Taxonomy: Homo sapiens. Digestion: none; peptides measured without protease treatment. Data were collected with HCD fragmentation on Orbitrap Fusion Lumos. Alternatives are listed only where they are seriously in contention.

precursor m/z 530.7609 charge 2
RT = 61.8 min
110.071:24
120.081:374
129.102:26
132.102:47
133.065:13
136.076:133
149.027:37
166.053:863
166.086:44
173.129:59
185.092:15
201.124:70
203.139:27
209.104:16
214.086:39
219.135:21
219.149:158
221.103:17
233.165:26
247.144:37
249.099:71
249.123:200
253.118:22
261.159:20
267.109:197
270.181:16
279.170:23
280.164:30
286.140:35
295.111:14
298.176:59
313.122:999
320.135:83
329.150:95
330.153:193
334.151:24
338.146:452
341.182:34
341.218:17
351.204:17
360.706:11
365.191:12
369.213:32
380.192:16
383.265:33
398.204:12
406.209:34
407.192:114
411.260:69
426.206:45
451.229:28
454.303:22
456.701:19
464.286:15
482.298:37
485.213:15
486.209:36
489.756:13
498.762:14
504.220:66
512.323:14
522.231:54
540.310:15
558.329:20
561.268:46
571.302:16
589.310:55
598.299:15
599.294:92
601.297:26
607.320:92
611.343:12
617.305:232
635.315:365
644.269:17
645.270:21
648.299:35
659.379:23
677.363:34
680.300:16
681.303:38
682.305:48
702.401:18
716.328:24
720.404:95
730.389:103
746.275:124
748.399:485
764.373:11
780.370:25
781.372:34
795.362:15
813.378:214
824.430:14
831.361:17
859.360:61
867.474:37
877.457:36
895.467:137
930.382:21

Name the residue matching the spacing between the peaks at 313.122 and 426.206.
The spacing comes out at 113.084. That corresponds to leucine or isoleucine (L/I), residue mass 113.084.

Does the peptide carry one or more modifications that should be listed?
Yes, this peptide carries oxidation on M9.

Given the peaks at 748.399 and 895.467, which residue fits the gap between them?
It works out to 147.068, which fits phenylalanine (F) (residue mass 147.068).

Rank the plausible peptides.
EHAPSIIFM(ox)
Certainty: near certain, 99%
Also possible: -

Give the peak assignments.
313.12 -> y(2), 166.05 -> y(1), 748.40 -> b(7), 338.15 -> b(3), 120.08 -> F immonium, 635.32 -> b(6), 617.31 -> b(6)-H2O, 249.12 -> y(2)-CH4SO, 267.11 -> b(2), 895.47 -> b(8), 730.39 -> b(7)-H2O, 720.40 -> a(7), 607.32 -> a(6), 320.14 -> b(3)-H2O, 249.10 -> b(2)-H2O, 201.12 -> internal-SI, 411.26 -> internal-PSII, 504.22 -> b(5)-H2O, 173.13 -> internal-SI-CO, 298.18 -> internal-PSI, 522.23 -> b(5), 426.21 -> y(3), 867.47 -> a(8), 877.46 -> b(8)-H2O, 369.21 -> internal-APSI, 280.16 -> internal-PSI-H2O, 233.17 -> internal-IF-CO, 110.07 -> H immonium, 659.38 -> y(6)-CH4SO, 261.16 -> internal-IF, 558.33 -> internal-PSIIF, 209.10 -> internal-HA, 185.09 -> internal-PS, 295.11 -> y(2)-H2O, 498.76 -> parent-CH4SO++

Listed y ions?
y1, y2 and y3.

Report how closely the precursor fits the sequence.
+1.3 ppm, based on a calculated m/z of 530.7602.

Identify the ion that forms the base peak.
m/z 313.122: y(2), the last 2 residues (FM), charge 1+.

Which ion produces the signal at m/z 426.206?
Ion y(3) is the peak at m/z 426.206: the last 3 residues (IFM), charge 1+.